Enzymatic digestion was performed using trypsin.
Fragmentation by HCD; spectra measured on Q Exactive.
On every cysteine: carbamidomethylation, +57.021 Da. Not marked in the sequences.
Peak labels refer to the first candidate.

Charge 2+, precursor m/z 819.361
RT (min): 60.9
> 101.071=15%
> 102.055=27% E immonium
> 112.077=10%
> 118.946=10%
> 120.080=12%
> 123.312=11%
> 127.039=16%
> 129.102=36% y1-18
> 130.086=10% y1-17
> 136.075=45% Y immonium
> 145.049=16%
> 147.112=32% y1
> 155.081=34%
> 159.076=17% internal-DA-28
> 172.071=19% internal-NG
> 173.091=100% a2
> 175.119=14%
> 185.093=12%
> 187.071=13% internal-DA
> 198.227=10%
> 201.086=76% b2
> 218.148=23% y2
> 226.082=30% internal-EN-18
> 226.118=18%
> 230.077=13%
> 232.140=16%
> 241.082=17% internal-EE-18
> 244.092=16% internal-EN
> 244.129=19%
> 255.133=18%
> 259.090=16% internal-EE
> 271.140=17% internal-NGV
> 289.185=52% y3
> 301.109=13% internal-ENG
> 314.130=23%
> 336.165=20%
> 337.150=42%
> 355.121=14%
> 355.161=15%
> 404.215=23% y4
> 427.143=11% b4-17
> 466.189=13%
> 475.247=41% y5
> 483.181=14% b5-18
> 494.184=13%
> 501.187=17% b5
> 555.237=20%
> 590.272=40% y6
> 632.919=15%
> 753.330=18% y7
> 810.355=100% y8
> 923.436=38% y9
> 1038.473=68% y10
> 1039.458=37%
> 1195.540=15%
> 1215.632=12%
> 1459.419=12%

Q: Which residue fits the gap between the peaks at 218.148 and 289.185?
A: The distance between the peaks is 71.037, which fits the residue mass of alanine (A), 71.037.

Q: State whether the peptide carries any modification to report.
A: Modifications to report: none.

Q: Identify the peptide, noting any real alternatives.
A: AEENGVDLGYDADAAK, 0.90